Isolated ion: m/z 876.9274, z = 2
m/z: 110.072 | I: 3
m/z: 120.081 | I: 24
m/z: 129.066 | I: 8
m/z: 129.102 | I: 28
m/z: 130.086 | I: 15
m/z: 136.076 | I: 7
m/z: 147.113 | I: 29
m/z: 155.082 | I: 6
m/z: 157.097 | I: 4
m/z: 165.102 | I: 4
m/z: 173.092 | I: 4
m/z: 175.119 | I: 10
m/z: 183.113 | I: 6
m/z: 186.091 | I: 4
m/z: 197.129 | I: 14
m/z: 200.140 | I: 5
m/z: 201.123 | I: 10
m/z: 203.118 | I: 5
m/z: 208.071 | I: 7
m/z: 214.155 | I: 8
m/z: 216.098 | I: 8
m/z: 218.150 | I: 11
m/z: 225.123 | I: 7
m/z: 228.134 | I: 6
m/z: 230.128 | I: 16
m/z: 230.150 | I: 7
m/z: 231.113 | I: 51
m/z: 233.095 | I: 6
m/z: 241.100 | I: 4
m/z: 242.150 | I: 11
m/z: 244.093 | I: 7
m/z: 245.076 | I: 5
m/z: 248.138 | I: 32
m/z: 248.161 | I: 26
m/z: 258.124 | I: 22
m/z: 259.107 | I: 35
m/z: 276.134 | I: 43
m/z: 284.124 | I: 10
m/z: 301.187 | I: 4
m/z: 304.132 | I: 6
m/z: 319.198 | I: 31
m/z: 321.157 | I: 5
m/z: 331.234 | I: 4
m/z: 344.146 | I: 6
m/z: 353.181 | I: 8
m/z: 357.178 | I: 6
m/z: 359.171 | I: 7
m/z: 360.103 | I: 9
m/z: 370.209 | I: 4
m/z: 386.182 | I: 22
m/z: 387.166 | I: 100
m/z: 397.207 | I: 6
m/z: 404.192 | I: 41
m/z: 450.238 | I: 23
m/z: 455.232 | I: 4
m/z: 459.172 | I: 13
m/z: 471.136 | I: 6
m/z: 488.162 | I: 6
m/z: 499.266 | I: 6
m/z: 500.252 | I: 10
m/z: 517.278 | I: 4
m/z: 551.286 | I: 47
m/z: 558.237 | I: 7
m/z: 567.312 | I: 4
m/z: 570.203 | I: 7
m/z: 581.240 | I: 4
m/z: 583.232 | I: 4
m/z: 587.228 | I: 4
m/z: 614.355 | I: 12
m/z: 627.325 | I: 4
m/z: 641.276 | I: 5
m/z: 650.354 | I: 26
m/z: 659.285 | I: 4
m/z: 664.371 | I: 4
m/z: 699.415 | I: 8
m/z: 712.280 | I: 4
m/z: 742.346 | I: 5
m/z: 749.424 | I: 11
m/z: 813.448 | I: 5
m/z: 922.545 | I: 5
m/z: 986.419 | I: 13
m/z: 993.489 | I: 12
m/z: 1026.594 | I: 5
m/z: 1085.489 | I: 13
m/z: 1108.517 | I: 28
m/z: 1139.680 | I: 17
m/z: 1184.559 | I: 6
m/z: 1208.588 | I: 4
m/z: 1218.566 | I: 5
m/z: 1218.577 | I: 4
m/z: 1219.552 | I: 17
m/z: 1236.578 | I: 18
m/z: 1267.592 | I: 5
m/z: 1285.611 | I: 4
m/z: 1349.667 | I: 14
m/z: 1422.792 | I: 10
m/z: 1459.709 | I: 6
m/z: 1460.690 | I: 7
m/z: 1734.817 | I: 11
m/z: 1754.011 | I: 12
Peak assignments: 147.113 [y1 +K]; 248.161 [y2 +T]; 319.198 [y3 +A]; 450.238 [y4 +M]; 551.286 [y5 +T]; 650.354 [y6 +V]; 749.424 [y7 +V]; 993.489 [y9 +DE]; 1108.517 [y10 +D]; 1236.578 [y11 +Q]; 1349.667 [y12 +L]; 276.134 [b2 +QF]; 404.192 [b3 +Q]; 517.278 [b4 +L]; 129.102 [y1-18]; 130.086 [y1-17]; 230.150 [y2-18]; 301.187 [y3-18]; 1218.566 [y11-18]; 1219.552 [y11-17]; 1459.709 [y13-18]; 1460.690 [y13-17]; 258.124 [b2-18]; 259.107 [b2-17]; 386.182 [b3-18]; 387.166 [b3-17]; 499.266 [b4-18]; 500.252 [b4-17]; 627.325 [b5-18]; 742.346 [b6-18]; 986.419 [b8-18]; 1085.489 [b9-18]; 1184.559 [b10-18]; 1285.611 [b11-18]; 248.138 [a2]; 155.082 [internal-AT-18]; 173.092 [internal-AT]; 183.113 [internal-VT-18]; 201.123 [internal-VT]; 214.155 [internal-QL-28]; 216.098 [internal-QD-28]; 233.095 [internal-TM]; 242.150 [internal-QL]; 244.093 [internal-QD]; 245.076 [internal-DE]; 304.132 [internal-TMA]; 344.146 [internal-DEV]; 357.178 [internal-LQD]; 360.103 [internal-DDE]; 370.209 [internal-QLQ]; 459.172 [internal-DDEV]; 488.162 [internal-QDDE]; 120.081 [F immonium]
Potential peptides:
#1 QFQLQDDEVVTMATK - near certain, 99%
Modifications: none | Calculated mass: 1751.8400 Da | Precursor mass error: +0.1 ppm | Share of listed intensity explained: 70% | Bonds covered: 12 of 14 | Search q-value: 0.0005 | Protein: Ubiquitin-protein ligase E3A (LOC118263371, A0A2H1VIH1) | Protein positions: 389-403 | Protein's organism: Spodoptera frugiperda | Order not shown by the fragments: Q1-F2, D7-E8

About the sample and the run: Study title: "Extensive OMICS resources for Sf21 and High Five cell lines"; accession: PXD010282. Species in the dataset: Spodoptera frugiperda and Trichoplusia ni. Sample conditions: strain: Sf21; material: cells; extract: tryptic peptides, high pH reversed-phase prefractionated; method: MaxQuant Andromeda peak list, HCD FTMS. Digested with trypsin. These are deconvoluted peaks, so an ion of higher charge, the precursor included, can appear at its 1+ m/z.